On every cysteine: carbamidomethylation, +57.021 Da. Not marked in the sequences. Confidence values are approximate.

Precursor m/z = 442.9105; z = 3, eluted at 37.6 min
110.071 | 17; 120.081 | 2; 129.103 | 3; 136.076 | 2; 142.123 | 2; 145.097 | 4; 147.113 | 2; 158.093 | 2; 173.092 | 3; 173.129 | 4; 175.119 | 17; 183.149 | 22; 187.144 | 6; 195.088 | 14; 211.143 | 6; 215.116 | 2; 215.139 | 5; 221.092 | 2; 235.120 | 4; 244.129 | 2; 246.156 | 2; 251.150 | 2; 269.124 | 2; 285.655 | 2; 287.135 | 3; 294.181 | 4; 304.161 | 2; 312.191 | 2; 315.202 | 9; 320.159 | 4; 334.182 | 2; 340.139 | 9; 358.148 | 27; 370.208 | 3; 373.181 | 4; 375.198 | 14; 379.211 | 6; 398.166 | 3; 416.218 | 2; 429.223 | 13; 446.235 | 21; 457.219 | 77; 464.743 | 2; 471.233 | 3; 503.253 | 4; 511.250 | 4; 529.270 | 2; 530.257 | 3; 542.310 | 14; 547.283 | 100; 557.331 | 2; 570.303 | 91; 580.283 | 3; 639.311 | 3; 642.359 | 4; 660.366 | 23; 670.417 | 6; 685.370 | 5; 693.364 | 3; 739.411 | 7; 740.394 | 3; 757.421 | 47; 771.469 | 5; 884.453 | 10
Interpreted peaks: 175.119 -> y1 +R, 304.161 -> y2 +E, 375.198 -> y3 +A, 446.235 -> y4 +A, 547.283 -> y5 +T, 660.366 -> y6 +I, 757.421 -> y7 +P, 379.211 -> y7²⁺, 195.088 -> b2 +HG, 358.148 -> b3 +Y, 457.219 -> b4 +V, 570.303 -> b5 +I, 285.655 -> b5²⁺, 334.182 -> b6²⁺ +P, 158.093 -> y1-NH3, 287.135 -> y2-NH3, 529.270 -> y5-H2O, 530.257 -> y5-NH3, 642.359 -> y6-H2O, 739.411 -> y7-H2O, 740.394 -> y7-NH3, 370.208 -> y7-H2O²⁺, 340.139 -> b3-H2O, 429.223 -> a4, 542.310 -> a5, 145.097 -> internal-TA-CO, 173.092 -> internal-TA, 183.149 -> internal-IP-CO, 187.144 -> internal-IT-CO, 211.143 -> internal-IP, 215.139 -> internal-IT, 221.092 -> internal-GY, 244.129 -> internal-TAA, 294.181 -> internal-PIT-H2O, 312.191 -> internal-PIT, 320.159 -> internal-GYV, 110.071 -> imm. H, 136.076 -> imm. Y
Possible identities: {"HGYVIPITAAER": "confident"}
Mods: none
Chemical formula: C60H95N17O17
Calculated monoisotopic mass: 1325.7092 Da
Precursor mass error: +0.4 ppm
Matched intensity: 86%
Backbone bonds with an ion: 10 of 11
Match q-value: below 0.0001

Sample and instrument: Sample species: Sordaria macrospora. Conditions of this sample: strain: R19027 (wild type); genotype: wild type; genome: PRJNA391581; material: mycelium; time: 7 days; medium: BMM liquid medium; method: trypsin digestion, pH 8. For digestion, trypsin was used.